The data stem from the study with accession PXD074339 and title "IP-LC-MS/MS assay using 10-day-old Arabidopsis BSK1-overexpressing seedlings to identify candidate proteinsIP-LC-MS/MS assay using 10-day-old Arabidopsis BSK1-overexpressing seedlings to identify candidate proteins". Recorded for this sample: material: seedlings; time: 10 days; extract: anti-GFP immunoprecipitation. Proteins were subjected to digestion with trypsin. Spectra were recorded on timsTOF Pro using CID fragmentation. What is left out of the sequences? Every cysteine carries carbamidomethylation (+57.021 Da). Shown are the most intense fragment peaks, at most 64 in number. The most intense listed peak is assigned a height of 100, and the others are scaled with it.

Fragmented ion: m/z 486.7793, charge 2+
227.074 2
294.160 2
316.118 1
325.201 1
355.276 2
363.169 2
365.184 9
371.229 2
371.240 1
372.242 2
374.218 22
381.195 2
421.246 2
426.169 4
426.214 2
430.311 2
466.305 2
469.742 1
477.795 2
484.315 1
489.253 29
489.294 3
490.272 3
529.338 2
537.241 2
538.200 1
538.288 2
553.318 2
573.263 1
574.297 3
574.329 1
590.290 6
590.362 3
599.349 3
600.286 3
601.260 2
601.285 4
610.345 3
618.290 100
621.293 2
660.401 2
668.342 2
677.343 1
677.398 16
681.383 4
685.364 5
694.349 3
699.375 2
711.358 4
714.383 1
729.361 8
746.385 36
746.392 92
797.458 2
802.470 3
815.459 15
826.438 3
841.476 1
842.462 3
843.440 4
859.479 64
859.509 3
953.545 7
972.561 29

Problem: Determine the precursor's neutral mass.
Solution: Subtract 1.00728 from the m/z and multiply the result by 2: 971.544 Da.

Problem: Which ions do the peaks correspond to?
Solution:
y3 +AQR	374.218
y4 +D	489.253
y5 +E	618.290
y6 +K	746.385
y7 +L	859.479
b3 +ILK	355.276
b4 +E	484.315
b5 +D	599.349
y5-H2O	600.286
y5-NH3	601.260
y6-NH3	729.361
y6-NH3++	365.184
y7-H2O	841.476
y7-NH3	842.462
b4-H2O	466.305
parent	972.561
int EDA	316.118

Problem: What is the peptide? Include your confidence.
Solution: ILKEDAQR
P(correct): 98%

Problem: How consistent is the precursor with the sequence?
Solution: Referenced to the computed m/z of 486.7773, the error is +4.2 ppm.